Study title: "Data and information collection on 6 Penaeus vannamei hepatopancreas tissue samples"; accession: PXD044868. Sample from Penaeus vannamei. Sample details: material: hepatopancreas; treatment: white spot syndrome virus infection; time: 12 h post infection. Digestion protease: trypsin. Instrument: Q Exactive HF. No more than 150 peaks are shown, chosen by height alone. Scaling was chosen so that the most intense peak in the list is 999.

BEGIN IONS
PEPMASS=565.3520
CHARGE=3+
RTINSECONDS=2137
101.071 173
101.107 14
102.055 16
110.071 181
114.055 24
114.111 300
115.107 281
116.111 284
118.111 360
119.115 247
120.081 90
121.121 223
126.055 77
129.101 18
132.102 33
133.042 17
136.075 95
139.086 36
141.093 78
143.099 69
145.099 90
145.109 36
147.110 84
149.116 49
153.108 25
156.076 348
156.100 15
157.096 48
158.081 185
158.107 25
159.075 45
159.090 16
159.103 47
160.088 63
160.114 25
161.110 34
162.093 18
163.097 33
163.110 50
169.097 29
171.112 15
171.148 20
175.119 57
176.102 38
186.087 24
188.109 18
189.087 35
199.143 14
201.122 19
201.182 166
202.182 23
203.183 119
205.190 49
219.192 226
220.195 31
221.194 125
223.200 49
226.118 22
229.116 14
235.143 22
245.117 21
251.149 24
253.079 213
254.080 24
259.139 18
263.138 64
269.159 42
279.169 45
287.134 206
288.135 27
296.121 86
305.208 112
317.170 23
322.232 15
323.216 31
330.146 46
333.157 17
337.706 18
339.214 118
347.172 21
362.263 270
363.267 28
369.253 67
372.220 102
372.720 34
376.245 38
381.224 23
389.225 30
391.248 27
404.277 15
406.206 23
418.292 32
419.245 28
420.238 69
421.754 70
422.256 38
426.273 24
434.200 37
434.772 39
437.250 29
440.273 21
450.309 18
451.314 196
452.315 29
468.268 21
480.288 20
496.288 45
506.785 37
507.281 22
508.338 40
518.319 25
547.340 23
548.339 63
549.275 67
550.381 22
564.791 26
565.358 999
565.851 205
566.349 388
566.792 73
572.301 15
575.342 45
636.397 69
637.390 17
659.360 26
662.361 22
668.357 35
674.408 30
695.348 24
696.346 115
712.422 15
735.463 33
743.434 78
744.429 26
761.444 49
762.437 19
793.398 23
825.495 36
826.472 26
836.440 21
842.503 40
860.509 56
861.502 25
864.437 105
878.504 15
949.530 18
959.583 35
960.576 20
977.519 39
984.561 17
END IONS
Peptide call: (itraq8)-AAAGVSVVVAGGK(itraq8), 90%
Theoretical neutral mass: 1693.0348 Da
Mass error: -0.4 ppm
Intensity explained: 25%
Bond coverage: 10 of 12
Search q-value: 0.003
From protein: T-complex protein 1 subunit theta (C7M84_009137, A0A3R7QPD2)
Species: Penaeus vannamei
Measured neutral mass: 1693.034 Da
Matched peaks:
m/z 451.314: y1
m/z 508.338: y2
m/z 636.397: y4
m/z 735.463: y5
m/z 376.245: b1
m/z 518.319: b3
m/z 575.342: b4
m/z 674.408: b5
m/z 761.444: b6
m/z 860.509: b7
m/z 959.583: b8
m/z 548.339: y3-17
m/z 743.434: b6-18
m/z 842.503: b7-18
m/z 305.208: whole tag
m/z 114.111: reporter ion
m/z 115.107: reporter ion
m/z 116.111: reporter ion
m/z 118.111: reporter ion
m/z 119.115: reporter ion
m/z 121.121: reporter ion
m/z 452.315: y1+i